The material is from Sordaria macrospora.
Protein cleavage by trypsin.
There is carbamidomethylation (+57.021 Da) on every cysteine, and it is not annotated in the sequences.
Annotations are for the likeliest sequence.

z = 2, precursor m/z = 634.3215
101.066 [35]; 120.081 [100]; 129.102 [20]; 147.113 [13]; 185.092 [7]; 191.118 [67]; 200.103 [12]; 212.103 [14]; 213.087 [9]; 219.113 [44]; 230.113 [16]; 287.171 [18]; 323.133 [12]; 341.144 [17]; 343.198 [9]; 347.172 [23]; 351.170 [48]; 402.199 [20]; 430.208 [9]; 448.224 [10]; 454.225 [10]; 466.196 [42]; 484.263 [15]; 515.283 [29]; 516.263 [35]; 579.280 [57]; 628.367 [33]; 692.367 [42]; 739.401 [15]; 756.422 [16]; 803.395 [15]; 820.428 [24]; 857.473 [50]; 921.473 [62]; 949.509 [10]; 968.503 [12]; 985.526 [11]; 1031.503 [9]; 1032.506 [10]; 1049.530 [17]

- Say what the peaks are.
  - 147.11: y1 +K
- 351.17: y3 +GM(+15.99)
- 466.20: y4 +D
- 579.28: y5 +L
- 692.37: y6 +I
- 820.43: y7 +Q
- 921.47: y8 +T
- 1049.53: y9 +Q
- 219.11: b2 +FA
- 347.17: b3 +Q
- 448.22: b4 +T
- 129.10: y1-H2O
- 287.17: y3-CH4SO
- 515.28: y5-CH4SO
- 628.37: y6-CH4SO
- 756.42: y7-CH4SO
- 803.40: y7-NH3
- 402.20: y7-NH3++
- 857.47: y8-CH4SO
- 985.53: y9-CH4SO
- 1032.51: y9-NH3
- 516.26: y9-H2O++
- 430.21: b4-H2O
- 191.12: a2
- 200.10: AQ internal
- 212.10: QT-H2O internal
- 230.11: QT internal
- 343.20: TQI internal
- 120.08: imm(F)

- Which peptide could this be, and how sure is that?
  FAQTQILDGM(+15.99)K (prob. 0.99)

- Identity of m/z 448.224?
  m/z 448.224 represents b4, namely the first 4 residues (FAQT), charge 1+.

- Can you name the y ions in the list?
  y1, y3, y4, y5, y6, y7, y8 and y9.